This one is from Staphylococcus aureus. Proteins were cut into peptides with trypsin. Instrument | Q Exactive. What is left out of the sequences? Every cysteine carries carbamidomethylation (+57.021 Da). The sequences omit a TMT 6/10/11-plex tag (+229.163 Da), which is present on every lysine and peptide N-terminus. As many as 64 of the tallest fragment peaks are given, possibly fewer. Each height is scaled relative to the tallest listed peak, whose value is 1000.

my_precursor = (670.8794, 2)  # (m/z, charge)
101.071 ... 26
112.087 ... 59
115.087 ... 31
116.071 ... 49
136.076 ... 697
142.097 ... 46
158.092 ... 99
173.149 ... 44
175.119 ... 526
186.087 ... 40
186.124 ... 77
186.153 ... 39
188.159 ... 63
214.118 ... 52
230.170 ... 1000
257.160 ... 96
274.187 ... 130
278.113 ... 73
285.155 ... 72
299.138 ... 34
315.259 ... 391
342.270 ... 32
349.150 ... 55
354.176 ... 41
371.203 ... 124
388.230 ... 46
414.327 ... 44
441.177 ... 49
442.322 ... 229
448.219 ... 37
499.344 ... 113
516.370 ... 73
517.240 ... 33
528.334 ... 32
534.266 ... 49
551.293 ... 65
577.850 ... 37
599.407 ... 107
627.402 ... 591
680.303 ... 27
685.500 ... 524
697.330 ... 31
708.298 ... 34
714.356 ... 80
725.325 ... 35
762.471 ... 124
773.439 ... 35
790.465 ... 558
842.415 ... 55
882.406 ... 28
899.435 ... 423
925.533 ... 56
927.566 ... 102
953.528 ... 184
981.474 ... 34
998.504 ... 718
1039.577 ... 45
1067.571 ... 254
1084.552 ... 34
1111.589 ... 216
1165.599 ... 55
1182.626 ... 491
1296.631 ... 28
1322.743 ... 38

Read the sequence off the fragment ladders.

The neutral mass of the precursor (m/z 670.8794, 2+) is 1339.744 Da.

Reading from the C-terminal end, the y series starts at water plus a proton (19.018):
y1 175.119: +156.101 = R
y2 274.187: +99.068 = V
y3 388.230: +114.043 = N
y4 551.293: +163.063 = Y
y5 714.356: +163.063 = Y
y6 842.415: +128.059 = Q
y7 899.435: +57.020 = G
y8 998.504: +99.069 = V
End of the y ladder to MH+: 342.25 = L/I with the terminal +229.16

b series, N-terminal end first, starting from the mass of a proton (1.007):
b2 442.322: +441.315 = tentatively L/I + V, after taking off the terminal +229.16, order unknown
b3 499.344: +57.022 = G
b4 627.402: +128.058 = Q
b5 790.465: +163.063 = Y
b6 953.528: +163.063 = Y
b7 1067.571: +114.043 = N
Beyond the last b ion, up to the whole peptide (MH+, less water): 255.17 = tentatively R + V, order unknown

So the match is IVGQYYNVR, and its mass works out to 1339.745 Da. The masses do not tell L from I, so that choice is not read from the ladders.

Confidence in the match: near certain, 99%
Fragment annotation: {"175.119": "y1", "274.187": "y2", "388.230": "y3", "551.293": "y4", "714.356": "y5", "842.415": "y6", "899.435": "y7", "998.504": "y8", "442.322": "b2", "499.344": "b3", "627.402": "b4", "790.465": "b5", "953.528": "b6", "1067.571": "b7", "158.092": "y1-NH3", "257.160": "y2-NH3", "371.203": "y3-NH3", "534.266": "y4-NH3", "697.330": "y5-NH3", "882.406": "y7-NH3", "981.474": "y8-NH3", "773.439": "b5-NH3", "315.259": "a1", "414.327": "a2", "599.407": "a4", "762.471": "a5", "925.533": "a6", "1039.577": "a7", "186.087": "int. GQ", "186.124": "int. NV-CO", "214.118": "int. NV", "278.113": "int. YN", "285.155": "int. VGQ", "349.150": "int. GQY", "441.177": "int. YYN", "448.219": "int. VGQY", "101.071": "imm Q", "112.087": "imm R-NH3", "136.076": "imm Y", "230.170": "tag ion"}